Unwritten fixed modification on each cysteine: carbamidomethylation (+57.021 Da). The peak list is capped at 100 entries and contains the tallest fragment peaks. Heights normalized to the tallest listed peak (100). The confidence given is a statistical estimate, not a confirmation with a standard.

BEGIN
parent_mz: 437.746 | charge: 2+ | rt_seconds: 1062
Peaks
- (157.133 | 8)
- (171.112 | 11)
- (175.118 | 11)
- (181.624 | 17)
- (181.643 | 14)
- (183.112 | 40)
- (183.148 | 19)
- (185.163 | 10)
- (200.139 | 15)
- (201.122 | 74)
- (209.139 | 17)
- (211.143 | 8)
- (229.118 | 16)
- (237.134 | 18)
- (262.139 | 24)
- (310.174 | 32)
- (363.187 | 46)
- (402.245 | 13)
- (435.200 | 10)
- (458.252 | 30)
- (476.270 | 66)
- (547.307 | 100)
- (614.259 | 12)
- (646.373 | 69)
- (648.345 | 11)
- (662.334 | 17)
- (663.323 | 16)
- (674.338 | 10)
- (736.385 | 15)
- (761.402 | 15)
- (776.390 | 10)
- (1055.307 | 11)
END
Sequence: EVVALTDK (almost certain)
Molecular formula: C38H67N9O14; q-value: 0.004; Protein: ER membrane protein complex subunit 2 (EMC2, P47133); Organism: Saccharomyces cerevisiae; Precursor neutral mass: 873.477 Da; Residues whose order the peaks leave open: E1-V2, D7-K8
Fragment assignments: y5 547.307, a2 201.122, y6 646.373, y4 476.270, y3 363.187, b3-H2O 310.174, y2 262.139, b2 229.118, internal-VA 171.112

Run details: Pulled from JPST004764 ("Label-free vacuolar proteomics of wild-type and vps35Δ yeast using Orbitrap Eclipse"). The sample was sourced from Saccharomyces cerevisiae. enzyme=trypsin. For these measurements the instrument was Orbitrap Eclipse and fragmentation was done by HCD.